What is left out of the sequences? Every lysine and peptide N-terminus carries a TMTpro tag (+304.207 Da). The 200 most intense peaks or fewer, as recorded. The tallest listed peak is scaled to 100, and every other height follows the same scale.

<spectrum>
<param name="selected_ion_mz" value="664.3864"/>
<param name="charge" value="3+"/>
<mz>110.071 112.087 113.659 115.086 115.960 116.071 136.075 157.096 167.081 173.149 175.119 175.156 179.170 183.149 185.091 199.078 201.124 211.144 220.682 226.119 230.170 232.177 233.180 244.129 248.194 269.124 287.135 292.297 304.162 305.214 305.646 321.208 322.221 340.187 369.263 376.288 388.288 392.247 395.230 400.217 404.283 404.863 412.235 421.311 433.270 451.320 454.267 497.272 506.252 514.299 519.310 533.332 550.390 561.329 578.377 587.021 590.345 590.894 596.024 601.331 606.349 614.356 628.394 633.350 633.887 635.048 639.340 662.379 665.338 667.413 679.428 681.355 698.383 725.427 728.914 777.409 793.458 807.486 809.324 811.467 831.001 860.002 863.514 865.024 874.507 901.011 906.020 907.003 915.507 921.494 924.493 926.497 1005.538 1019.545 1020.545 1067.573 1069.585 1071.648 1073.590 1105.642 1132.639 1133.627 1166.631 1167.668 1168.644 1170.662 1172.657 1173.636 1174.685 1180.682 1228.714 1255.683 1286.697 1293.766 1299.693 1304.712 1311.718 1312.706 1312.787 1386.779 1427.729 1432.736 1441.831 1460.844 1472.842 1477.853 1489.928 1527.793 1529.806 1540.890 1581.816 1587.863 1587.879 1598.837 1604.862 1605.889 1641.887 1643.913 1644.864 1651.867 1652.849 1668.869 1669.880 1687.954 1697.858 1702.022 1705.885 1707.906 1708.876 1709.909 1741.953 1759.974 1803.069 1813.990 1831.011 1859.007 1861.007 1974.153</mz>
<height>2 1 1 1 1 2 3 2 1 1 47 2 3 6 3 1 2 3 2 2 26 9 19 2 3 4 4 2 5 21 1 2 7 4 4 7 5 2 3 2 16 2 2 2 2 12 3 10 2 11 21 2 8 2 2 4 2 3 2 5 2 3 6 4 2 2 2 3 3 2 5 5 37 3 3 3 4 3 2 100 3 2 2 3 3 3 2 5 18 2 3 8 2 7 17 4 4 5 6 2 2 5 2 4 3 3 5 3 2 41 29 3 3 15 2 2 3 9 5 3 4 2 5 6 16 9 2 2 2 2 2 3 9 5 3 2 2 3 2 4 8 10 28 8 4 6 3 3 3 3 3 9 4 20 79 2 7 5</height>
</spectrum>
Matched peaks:
ion	m/z
R-NH3 immonium	112.087
internal PS-CO	157.096
internal PS-H2O	167.081
y1	175.119
internal LP-CO	183.149
internal PS	185.091
internal LP	211.144
y2-NH3	287.135
y2	304.162
whole tag	305.214
internal PIE	340.187
a1	376.288
internal LPSP	395.230
y3-NH3	400.217
b1	404.283
y4-NH3	497.272
y4	514.299
b2	519.310
b4^2	533.332
y5	601.331
b3	633.350
internal N(+0.98)NK	662.379
y6-NH3	681.355
y6	698.383
internal N(+0.98)NKD	777.409
y7-H2O	793.458
y7	811.467
y8	926.497
b5	1180.682
b6	1293.766
y10	1472.842
b8	1477.853
y11	1587.863
Best hit: VN(+0.98)NKDLPSPIER 0.99
Modifications: deamidation on N2
Elemental formula: C75[13C]14H149N19[15N]4O27
Theoretical neutral mass: 1990.1344 Da
Share of listed intensity explained: 40%

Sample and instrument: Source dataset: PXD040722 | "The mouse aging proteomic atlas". The biological source of the sample is Mus musculus. The sample: strain: C57BL/6J; genotype: wild type; mixed in run: ages 6, 15, 24 and 30 months. Digestion of the proteins employed trypsin. Recorded on Orbitrap Fusion Lumos.